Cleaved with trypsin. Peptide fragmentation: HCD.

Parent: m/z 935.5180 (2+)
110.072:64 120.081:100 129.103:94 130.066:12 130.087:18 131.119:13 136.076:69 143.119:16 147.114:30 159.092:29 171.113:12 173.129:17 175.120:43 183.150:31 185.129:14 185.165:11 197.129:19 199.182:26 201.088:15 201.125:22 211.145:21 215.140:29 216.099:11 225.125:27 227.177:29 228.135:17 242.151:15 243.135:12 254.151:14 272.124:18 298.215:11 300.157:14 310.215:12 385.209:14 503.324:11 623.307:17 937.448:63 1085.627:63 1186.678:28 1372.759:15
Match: LLAEAWTPESGLVTAALK (prob. 90%)
Formula: C86H140N20O26
Precursor mass error: -1.8 ppm
Intensity explained: 35%
Cleavages seen: 7 of 17
Stretches of unproven order: E4-A5, P8-V13, T14-L17
Peak assignments:
129.103: y1-H2O
130.087: y1-NH3
147.114: y1
159.092: imm(W)
199.182: a2
227.177: b2
272.124: int. AEA
298.215: b3
385.209: int. LAEA
503.324: y5
1085.627: y11
1186.678: y12
1372.759: y13